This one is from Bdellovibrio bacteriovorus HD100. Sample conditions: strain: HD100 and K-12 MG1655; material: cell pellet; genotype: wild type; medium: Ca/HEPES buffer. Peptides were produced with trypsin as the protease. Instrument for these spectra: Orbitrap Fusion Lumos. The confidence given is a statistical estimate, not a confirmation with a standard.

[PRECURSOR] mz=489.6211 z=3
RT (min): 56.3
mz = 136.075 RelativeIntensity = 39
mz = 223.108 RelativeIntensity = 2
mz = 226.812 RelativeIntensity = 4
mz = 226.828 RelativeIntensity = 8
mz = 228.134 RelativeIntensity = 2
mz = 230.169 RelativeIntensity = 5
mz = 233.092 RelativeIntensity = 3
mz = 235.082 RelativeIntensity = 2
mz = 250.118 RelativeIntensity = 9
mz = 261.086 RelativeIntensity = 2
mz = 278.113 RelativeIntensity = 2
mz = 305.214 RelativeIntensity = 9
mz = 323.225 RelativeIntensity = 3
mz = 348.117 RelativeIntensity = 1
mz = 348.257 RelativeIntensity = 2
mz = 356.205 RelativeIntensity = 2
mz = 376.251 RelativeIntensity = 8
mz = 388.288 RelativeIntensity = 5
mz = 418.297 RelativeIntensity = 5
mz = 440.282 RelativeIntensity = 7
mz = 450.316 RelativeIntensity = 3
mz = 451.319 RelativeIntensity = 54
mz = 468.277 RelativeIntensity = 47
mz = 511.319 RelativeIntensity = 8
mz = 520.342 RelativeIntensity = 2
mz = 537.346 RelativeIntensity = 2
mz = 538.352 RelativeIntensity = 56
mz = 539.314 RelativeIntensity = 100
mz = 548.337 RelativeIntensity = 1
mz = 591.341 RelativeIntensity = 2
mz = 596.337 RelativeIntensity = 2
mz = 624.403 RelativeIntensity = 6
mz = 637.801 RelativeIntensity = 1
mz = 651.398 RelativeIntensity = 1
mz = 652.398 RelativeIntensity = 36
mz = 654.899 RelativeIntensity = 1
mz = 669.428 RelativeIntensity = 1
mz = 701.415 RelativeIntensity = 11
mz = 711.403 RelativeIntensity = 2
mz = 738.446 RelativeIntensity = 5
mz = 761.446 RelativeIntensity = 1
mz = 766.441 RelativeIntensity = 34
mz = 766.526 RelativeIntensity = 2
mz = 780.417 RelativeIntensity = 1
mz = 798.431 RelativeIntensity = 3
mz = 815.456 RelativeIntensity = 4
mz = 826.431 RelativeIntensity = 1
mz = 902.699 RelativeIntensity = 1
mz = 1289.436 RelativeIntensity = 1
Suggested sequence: (+304.21)-YAINYSK(+304.21) (99%)
Monoisotopic mass: 1465.8426 Da
Intensity explained: 85%
Bond coverage: 6 of 6
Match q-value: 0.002
Neutral mass: 1465.841 Da
Ions assigned: Imm-Y = 136.08, internal-IN = 228.13, internal-NY-28 = 250.12, internal-NY = 278.11, whole tag = 305.21, a1 = 440.28, y1 = 451.32, b1 = 468.28, a2 = 511.32, y2-18 = 520.34, y2 = 538.35, b2 = 539.31, a3 = 624.40, b3 = 652.40, y3 = 701.42, a4 = 738.45, b4 = 766.44, y4-17 = 798.43, y4 = 815.46